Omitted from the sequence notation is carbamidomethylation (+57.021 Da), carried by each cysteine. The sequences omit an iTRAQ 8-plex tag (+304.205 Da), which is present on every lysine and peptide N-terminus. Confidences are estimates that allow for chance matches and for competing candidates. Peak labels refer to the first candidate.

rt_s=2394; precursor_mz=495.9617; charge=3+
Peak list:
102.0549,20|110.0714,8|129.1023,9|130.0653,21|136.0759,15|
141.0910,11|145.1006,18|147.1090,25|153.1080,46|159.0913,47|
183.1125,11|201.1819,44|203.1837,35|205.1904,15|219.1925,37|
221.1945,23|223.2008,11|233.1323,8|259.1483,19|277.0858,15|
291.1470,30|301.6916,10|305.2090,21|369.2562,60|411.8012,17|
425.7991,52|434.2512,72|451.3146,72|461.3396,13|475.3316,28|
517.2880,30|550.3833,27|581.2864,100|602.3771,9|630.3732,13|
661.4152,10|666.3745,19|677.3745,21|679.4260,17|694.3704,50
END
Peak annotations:
451.3146,y1
550.3833,y2
679.4260,y3
434.2512,b1
581.2864,b2
694.3704,b3
661.4152,y3-H2O
517.2880,b2-CH4SO
630.3732,b3-CH4SO
666.3745,a3
102.0549,Imm-E
305.2090,tag ion
Best hit: EM[Oxidation]LLEVK, 99%
PTMs: oxidation on M2 | Formula: C52[13C]14H116N14[15N]2O19S | Error: -6.8 ppm | Share of listed intensity explained: 41% | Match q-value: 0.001

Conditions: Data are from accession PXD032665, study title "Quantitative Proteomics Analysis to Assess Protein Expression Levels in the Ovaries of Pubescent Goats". The specimen is from Capra hircus. Experimental condition: strain: Anhui white goat; material: ovary; itraq mix: prepubertal and pubertal ovaries. Enzyme: trypsin. Mass spectrometer used: Q Exactive HF.